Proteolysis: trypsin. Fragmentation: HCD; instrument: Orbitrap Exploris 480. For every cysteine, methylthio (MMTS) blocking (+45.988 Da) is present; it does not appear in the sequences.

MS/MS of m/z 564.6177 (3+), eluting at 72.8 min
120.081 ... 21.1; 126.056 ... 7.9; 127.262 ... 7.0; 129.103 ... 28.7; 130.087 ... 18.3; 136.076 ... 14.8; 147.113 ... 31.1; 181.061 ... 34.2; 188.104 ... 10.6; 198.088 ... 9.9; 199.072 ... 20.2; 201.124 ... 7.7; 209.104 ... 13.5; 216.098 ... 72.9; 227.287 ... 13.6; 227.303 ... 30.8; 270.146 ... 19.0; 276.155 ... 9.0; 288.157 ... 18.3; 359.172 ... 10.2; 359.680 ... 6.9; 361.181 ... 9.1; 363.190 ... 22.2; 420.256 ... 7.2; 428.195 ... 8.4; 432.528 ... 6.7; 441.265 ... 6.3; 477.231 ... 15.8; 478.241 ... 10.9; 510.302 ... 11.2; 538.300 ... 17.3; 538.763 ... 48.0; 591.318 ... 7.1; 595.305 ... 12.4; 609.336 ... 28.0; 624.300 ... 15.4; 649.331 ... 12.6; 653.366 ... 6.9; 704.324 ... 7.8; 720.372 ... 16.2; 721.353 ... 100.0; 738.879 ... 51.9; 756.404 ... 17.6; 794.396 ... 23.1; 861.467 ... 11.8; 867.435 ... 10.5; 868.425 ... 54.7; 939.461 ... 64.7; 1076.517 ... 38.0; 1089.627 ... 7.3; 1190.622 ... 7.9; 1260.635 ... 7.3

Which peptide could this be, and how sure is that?
SQSSILHAFPFNSEK
Assignment confidence: 99%

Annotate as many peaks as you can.
immonium F	120.081
y1-H2O	129.103
y1-NH3	130.087
y1	147.113
a2	188.104
b2-H2O	198.088
b2-NH3	199.072
int SI	201.124
int HA	209.104
b2	216.098
int SSI-H2O	270.146
y2	276.155
int SSI	288.157
int PFN	359.172
y6^2	361.181
y3	363.190
y4	477.231
y9^2	538.763
y10^2	595.305
y5	624.300
y6-NH3	704.324
y6	721.353
y13^2	738.879
y14-NH3^2	794.396
y7	868.425
y8	939.461
y9	1076.517

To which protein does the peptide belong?
Calcium-transporting ATPase 8, plasma membrane-type (ACA8, Q9LF79), residues 565 to 579; number of other genes with the same peptide: 3.

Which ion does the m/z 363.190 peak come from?
m/z 363.190 represents y3, namely the last 3 residues (SEK), charge 1+.